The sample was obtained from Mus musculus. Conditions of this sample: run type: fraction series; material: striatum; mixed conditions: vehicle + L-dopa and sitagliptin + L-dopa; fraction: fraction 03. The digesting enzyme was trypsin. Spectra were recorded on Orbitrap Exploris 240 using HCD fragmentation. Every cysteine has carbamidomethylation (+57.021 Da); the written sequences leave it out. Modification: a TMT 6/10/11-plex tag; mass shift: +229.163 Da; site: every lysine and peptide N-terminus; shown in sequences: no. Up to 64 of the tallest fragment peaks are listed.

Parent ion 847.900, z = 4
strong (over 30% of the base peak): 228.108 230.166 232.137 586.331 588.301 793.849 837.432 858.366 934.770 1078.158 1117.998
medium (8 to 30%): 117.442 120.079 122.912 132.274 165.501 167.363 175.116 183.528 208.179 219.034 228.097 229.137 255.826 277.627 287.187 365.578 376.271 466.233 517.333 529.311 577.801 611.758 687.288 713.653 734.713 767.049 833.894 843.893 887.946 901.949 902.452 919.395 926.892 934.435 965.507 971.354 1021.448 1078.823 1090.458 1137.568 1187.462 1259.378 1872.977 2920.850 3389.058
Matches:
1) GLEGPWERPPPLDEPQRDGNSEDQVEGR (90%)
Modified residues: only the fixed ones; Intensity explained: 56%; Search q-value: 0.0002; Species: Mus musculus; Precursor neutral mass: 3387.571 Da; Stretches of unproven order: L2-E3, P5-R8, P9-D13, P15-D18, G19-N20, S21-D23, Q24-E26
Labelled peaks: 175.116: y1 | 230.166: whole tag | 232.137: y2 | 287.187: b1 | 529.311: b3 | 577.801: b8++ | 586.331: b4 | 588.301: y5 | 767.049: b18+++ | 793.849: y14++ | 837.432: b13++ | 858.366: y15++ | 901.949: b14++ | 902.452: b14++ M+1 | 919.395: y8 | 934.435: b23+++ | 934.770: b23+++ M+1 | 1090.458: y10 | 1117.998: y20++ | 1137.568: b8-NH3 | 1187.462: y11-H2O